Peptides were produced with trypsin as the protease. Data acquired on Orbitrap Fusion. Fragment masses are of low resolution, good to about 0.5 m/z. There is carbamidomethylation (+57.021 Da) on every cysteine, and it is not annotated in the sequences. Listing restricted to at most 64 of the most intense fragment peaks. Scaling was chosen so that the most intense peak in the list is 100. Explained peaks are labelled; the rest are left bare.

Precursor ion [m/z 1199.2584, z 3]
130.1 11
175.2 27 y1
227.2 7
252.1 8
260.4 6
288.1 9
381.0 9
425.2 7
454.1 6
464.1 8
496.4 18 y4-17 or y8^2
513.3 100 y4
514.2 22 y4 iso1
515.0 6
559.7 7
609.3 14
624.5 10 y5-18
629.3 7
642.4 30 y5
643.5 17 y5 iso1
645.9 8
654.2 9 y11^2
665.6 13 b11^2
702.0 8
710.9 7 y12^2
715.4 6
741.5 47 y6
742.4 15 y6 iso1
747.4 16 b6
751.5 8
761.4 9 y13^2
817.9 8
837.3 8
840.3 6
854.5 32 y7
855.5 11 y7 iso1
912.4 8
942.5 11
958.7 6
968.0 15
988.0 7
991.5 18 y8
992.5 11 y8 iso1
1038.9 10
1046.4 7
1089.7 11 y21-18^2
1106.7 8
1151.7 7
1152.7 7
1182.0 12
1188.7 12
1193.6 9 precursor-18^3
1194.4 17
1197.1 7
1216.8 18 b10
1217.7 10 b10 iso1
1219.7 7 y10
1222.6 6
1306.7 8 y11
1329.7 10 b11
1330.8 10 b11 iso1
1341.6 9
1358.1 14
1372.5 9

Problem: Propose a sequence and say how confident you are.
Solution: {"TTTWTRPIMQLAEDGASGSATNSNNHLVEPQIR": "confident"}

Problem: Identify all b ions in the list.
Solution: b6, b10 and b11.